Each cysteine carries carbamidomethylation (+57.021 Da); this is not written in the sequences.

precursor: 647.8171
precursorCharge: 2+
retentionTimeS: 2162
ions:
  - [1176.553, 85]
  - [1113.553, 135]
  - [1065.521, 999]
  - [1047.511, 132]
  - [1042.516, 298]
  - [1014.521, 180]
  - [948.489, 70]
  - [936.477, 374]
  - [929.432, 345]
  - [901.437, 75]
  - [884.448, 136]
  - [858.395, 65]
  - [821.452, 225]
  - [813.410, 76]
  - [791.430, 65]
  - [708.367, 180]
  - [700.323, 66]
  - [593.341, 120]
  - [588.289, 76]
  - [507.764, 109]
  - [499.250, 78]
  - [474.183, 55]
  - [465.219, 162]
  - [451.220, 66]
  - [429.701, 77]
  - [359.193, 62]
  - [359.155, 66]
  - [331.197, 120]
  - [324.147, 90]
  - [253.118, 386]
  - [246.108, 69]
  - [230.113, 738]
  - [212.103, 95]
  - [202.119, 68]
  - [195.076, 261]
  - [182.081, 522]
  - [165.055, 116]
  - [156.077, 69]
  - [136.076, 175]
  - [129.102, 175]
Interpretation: TQEDIDRAIAY
Assignment confidence: almost certain, 99%
Protein match: Small ribosomal subunit protein uS9m (MRPS9, P82933)
Location: 100-110
Protein's organism: Homo sapiens
Peak labels: 136.08 = Y immonium; 182.08 = y1; 202.12 = a2; 212.10 = b2-H2O; 230.11 = b2; 253.12 = y2; 359.16 = b3; 429.70 = b7^2+; 465.22 = b8^2+; 474.18 = b4; 588.29 = y10-H2O^2+; 593.34 = y5; 708.37 = y6; 821.45 = y7; 858.40 = b7; 901.44 = a8; 929.43 = b8; 936.48 = y8; 1014.52 = a9; 1042.52 = b9; 1047.51 = y9-H2O; 1065.52 = y9; 1113.55 = b10; 1176.55 = y10-NH3

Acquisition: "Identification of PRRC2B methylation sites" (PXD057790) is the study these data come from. This one is from Homo sapiens. Conditions of this sample: strain: HEK 293T; extract: chymotrypsin digest. The proteins had been digested by chymotrypsin. Fragmentation: HCD; instrument: Q Exactive.